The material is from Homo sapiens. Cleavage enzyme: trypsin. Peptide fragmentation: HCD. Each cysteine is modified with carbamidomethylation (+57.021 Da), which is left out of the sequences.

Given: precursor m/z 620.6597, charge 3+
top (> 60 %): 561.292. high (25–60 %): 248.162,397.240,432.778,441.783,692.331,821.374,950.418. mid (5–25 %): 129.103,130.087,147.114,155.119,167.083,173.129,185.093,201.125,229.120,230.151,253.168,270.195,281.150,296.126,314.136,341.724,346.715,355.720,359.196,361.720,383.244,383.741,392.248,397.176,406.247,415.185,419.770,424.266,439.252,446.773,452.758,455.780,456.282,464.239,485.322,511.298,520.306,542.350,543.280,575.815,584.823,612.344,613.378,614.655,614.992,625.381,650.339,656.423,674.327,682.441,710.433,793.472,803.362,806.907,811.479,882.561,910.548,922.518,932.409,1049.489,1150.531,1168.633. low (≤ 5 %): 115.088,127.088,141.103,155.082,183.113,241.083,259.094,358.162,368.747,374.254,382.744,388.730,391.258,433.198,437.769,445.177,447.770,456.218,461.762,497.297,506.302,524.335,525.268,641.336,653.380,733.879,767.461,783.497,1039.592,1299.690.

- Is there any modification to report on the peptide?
  Nope.

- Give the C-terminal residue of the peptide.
  It is lysine (K).

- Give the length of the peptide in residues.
  It has 17 residues.

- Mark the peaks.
  b(2)-NH3++ = 127.088; y(1)-H2O+ = 129.103; y(1)-NH3+ = 130.087; y(1)+ = 147.114; int. GP = 155.082; int. PS-H2O = 167.083; int. TV-CO = 173.129; int. TV-H2O = 183.113; int. PS = 185.093; int. TV = 201.125; int. VE = 229.120; y(2)-H2O+ = 230.151; int. EE-H2O = 241.083; y(2)+ = 248.162; b(2)-NH3+ = 253.168; int. EE = 259.094; b(2)+ = 270.195; y(5)++ = 281.150; int. PSE-H2O = 296.126; int. PSE = 314.136; b(7)-H2O++ = 346.715; b(7)++ = 355.720; int. VEE = 358.162; y(3)-H2O+ = 359.196; b(8)-H2O++ = 397.240; b(8)++ = 406.247; int. PSET = 415.185; int. EMPS = 445.177; b(9)-H2O++ = 446.773; b(9)++ = 455.780; b(9)++ isotope = 456.282; y(4)+ = 464.239; b(4)+ = 485.322; b(10)-H2O++ = 511.298; b(10)++ = 520.306; b(5)-H2O+ = 524.335; b(5)+ = 542.350; y(5)-H2O+ = 543.280; y(5)+ = 561.292; b(11)-H2O++ = 575.815; b(11)++ = 584.823; prec-H2O+++ = 614.655; prec-NH3+++ = 614.992; b(12)-H2O++ = 641.336; b(12)++ = 650.339; y(6)-H2O+ = 674.327; a(7)+ = 682.441; y(6)+ = 692.331; b(7)+ = 710.433; b(14)-NH3++ = 733.879; b(8)-H2O+ = 793.472; y(7)-H2O+ = 803.362; b(15)++ = 806.907; b(8)+ = 811.479; y(7)+ = 821.374; a(9)+ = 882.561; b(9)+ = 910.548; y(8)-H2O+ = 932.409; y(8)+ = 950.418; b(10)+ = 1039.592; y(9)+ = 1049.489; y(10)+ = 1150.531; b(11)+ = 1168.633; b(12)+ = 1299.690

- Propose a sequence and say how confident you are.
  LRSKGPATVEEMPSETK
Confidence in the match: 99%